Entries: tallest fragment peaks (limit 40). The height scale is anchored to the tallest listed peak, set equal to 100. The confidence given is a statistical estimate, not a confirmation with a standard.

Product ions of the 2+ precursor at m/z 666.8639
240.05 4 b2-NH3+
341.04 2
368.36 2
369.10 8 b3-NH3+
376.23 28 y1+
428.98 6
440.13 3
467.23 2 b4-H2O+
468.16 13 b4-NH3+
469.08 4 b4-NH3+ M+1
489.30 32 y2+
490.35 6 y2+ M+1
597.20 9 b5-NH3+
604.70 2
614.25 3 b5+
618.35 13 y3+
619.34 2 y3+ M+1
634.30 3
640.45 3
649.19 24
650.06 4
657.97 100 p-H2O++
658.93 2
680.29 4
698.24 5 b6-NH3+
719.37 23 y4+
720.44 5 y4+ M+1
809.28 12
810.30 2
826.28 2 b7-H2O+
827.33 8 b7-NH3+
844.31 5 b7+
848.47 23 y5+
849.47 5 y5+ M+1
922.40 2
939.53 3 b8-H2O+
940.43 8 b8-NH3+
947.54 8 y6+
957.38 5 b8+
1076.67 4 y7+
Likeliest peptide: QQEVETELK[TMT6plex]
Match probability: 0.99
Modified residues: a TMT 6/10/11-plex tag on K9; Monoisotopic mass: 1331.7136 Da; Precursor error: -0.2 ppm; Explained intensity: 82%; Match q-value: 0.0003; From protein: U1 small nuclear ribonucleoprotein 70 kDa (SNRNP70, P08621); Location: 79-87; Organism: Homo sapiens; Neutral mass: 1331.713 Da; Residues whose order the peaks leave open: none

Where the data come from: Organism of origin: Homo sapiens. Live SH-SY5Y cells treated with probe (5 µM) ± competitor (25 µM) 30 min; lysis, CuAAC click to biotin-azide, MeOH/CHCl3 precipitation, reduction/alkylation, streptavidin enrichment, on-bead trypsin digestion, TMT labelling, fractionation; Orbitrap Fusion Lumos. Sample details: strain: SH-SY5Y; material: cell lysate; extract: streptavidin enrichment of probe-labelled proteins. Digest: trypsin. Instrument: Orbitrap Fusion Lumos, CID. Fragment masses are of low resolution, good to about 0.5 m/z.